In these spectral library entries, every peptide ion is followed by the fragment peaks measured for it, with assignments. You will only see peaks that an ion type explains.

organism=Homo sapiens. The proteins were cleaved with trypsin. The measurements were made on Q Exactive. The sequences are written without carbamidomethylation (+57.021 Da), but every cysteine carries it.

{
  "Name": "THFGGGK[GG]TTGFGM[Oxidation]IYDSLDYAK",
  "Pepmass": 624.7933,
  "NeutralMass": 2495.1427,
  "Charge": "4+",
  "data": {"120.081": [0.29, "imm. F"], "129.102": [0.23, "y1-H2O"], "136.076": [1.00, "imm. Y"], "147.113": [0.12, "y1"], "239.114": [0.34, "b2"], "381.213": [0.11, "y3"], "386.182": [0.12, "b3"], "496.241": [0.16, "y4"], "620.291": [0.08, "prec-H2O++++"], "631.796": [0.20, "b12++"], "696.349": [0.27, "y6"], "696.811": [0.10, "b13-NH3++"], "705.315": [0.20, "b13++"], "811.383": [0.59, "y7"], "974.442": [0.25, "y8"]}
}
Certainty: high, 99%

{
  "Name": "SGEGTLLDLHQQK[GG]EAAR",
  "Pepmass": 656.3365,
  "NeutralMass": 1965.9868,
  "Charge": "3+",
  "data": {"102.055": [0.21, "imm. E"], "117.066": [0.25, "a2"], "145.061": [0.74, "b2"], "175.119": [0.49, "y1"], "187.071": [0.51, "int. GE"], "274.103": [0.27, "b3"], "541.280": [0.28, "y8++"], "597.821": [0.41, "y9++"], "711.872": [0.95, "y11++"], "768.412": [0.87, "y12++"], "818.928": [0.26, "y13++"], "847.452": [1.00, "y14++"], "944.495": [0.34, "y7"], "1081.558": [0.29, "y8"]}
}
Certainty: high, 99%

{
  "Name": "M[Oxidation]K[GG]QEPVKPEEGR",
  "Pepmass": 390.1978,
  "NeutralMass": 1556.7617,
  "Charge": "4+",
  "data": {"101.071": [0.08, "imm. Q"], "102.056": [0.14, "imm. E"], "169.134": [0.21, "int. PV-CO"], "197.129": [0.10, "int. PV"], "228.171": [0.07, "int. VK"], "232.140": [0.12, "y2"], "259.623": [0.06, "b3++"], "294.143": [0.17, "y5++"], "304.503": [0.16, "y8+++"], "358.190": [0.24, "y6++"], "361.183": [0.12, "y3"], "407.725": [0.05, "y7++"], "456.251": [0.42, "y8++"], "490.224": [0.06, "y4"], "511.768": [0.12, "y9-H2O++"], "518.238": [0.08, "b3"], "576.289": [0.05, "y10-NH3++"], "587.278": [1.00, "y5"], "715.373": [0.23, "y6"], "814.441": [0.05, "y7"]}
}
Certainty: high, 99%